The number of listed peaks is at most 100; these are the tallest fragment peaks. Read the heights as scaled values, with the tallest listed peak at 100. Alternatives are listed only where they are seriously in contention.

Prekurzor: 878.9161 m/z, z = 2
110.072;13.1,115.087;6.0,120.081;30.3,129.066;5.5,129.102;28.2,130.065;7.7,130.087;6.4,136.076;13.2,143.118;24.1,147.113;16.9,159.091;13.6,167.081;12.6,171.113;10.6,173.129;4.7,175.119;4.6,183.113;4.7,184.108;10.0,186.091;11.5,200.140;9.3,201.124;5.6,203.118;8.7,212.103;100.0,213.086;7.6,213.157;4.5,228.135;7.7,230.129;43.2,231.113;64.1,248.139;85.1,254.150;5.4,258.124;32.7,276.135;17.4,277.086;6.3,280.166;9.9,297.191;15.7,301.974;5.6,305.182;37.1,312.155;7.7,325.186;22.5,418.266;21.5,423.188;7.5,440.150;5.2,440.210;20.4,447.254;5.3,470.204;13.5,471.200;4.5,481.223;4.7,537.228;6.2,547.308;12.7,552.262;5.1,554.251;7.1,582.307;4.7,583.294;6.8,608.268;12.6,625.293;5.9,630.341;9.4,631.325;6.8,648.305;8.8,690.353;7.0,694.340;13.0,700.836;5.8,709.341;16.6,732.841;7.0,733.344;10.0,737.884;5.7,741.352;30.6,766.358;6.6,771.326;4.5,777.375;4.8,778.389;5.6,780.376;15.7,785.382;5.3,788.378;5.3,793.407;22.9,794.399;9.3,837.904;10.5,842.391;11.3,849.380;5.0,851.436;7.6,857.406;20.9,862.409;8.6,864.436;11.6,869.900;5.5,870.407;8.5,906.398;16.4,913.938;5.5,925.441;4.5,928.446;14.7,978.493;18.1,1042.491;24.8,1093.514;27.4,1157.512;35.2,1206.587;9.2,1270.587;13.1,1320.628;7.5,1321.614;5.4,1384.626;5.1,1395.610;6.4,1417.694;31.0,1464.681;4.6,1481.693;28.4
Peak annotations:
* 147.113 = y1 +K
* 305.182 = y3 +GT
* 418.266 = y4 +L
* 547.308 = y5 +E
* 694.340 = y6 +M(ox)
* 857.406 = y7 +Y
* 928.446 = y8 +A
* 1042.491 = y9 +N
* 1157.512 = y10 +D
* 1270.587 = y11 +I
* 1384.626 = y12 +N
* 1481.693 = y13 +P
* 741.352 = y13^2
* 276.135 = b2 +QF
* 129.102 = y1-H2O
* 130.087 = y1-NH3
* 630.341 = y6-CH4SO
* 793.407 = y7-CH4SO
* 978.493 = y9-CH4SO
* 1093.514 = y10-CH4SO
* 1417.694 = y13-CH4SO
* 1464.681 = y13-NH3
* 732.841 = y13-NH3^2
* 258.124 = b2-H2O
* 470.204 = b4-NH3
* 582.307 = b5-H2O
* 583.294 = b5-NH3
* 248.139 = a2
* 869.900 = parent-H2O^2
* 870.407 = parent-NH3^2
* 325.186 = int PNI
* 440.150 = int YM(ox)E
* 625.293 = int PNIDNA
* 120.081 = Imm-F
* 136.076 = Imm-Y
* 733.344 = y13-NH3^2 isotope
Top candidate: QFPNIDNAYM(ox)ELGTK
ID confidence: 99%
Modified residues: oxidation on M10 | Error: +2.2 ppm | Backbone bonds with an ion: 12 of 14 | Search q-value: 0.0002 | Order not shown by the fragments: Q1-F2, G13-T14

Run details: Proteolysis: trypsin. Peptides were fragmented with HCD and the spectra were recorded on Q Exactive.